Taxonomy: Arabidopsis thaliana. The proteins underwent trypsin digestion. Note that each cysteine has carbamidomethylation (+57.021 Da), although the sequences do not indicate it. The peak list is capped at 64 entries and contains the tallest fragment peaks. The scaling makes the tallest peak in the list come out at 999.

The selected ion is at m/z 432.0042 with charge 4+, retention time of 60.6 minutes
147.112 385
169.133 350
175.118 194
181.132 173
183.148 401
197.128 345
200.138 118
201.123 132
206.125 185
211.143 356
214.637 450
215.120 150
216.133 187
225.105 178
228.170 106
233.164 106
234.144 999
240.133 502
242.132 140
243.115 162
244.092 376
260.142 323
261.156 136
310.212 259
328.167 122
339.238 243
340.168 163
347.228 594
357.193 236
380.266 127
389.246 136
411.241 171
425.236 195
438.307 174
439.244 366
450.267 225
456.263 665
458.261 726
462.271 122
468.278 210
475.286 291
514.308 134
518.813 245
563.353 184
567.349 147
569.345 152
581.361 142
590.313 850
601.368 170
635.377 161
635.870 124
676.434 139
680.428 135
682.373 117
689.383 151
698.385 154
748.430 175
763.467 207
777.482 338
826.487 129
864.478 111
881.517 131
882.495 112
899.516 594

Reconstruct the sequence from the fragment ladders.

Neutral mass 1723.988 Da (precursor m/z 432.0042, 4+).

y series | from C-terminus | start H2O + H+ (19.018):
y1 147.112: +128.094 = K
y2 234.144: +87.032 = S
y3 347.228: +113.084 = L/I
y4 475.286: +128.058 = Q
y5 590.313: +115.027 = D
y6 689.383: +99.070 = V
y8 899.516: +210.133 = possibly L/I + P (order not shown)
What remains between the final y ion and the whole peptide (MH+)? 825.48 = a gap, left open

b series, N-terminal residue first, counted from a proton (1.007):
b2 260.142: +259.135 = possibly K + M (order not shown)
b3 357.193: +97.051 = P
b4 456.263: +99.070 = V
b5 569.345: +113.082 = L/I
b6 698.385: +129.040 = E
b7 826.487: +128.102 = K

Reading, N- to C-terminus: [gap 259.135]PVLEK[gap 210.133]VDQLSK (unresolved stretches are given as masses). I and L are not distinguished.

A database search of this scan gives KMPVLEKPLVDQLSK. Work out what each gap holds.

- KM: calculated 259.135, observed 259.135
- PL: calculated 210.137, observed 210.133
Calculated mass 1723.991 Da; observed 1723.988 Da.

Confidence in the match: firm, 99%
Assigned peaks: 147.112 = y1; 234.144 = y2; 347.228 = y3; 475.286 = y4; 590.313 = y5; 689.383 = y6; 899.516 = y8; 450.267 = y8 2+; 514.308 = y9 2+; 635.377 = y11 2+; 260.142 = b2; 357.193 = b3; 456.263 = b4; 569.345 = b5; 698.385 = b6; 826.487 = b7; 462.271 = b8 2+; 518.813 = b9 2+; 216.133 = y2-H2O; 458.261 = y4-NH3; 882.495 = y8-NH3; 242.132 = b2-H2O; 243.115 = b2-NH3; 340.168 = b3-NH3; 169.133 = internal-PV-CO; 183.148 = internal-PL-CO; 197.128 = internal-PV; 201.123 = internal-LS; 211.143 = internal-PL; 244.092 = internal-DQ; 310.212 = internal-PVL; 328.167 = internal-MPV; 339.238 = internal-KPL; 425.236 = internal-PLVD; 438.307 = internal-KPLV; 468.278 = internal-LEKP; 567.349 = internal-PVLEK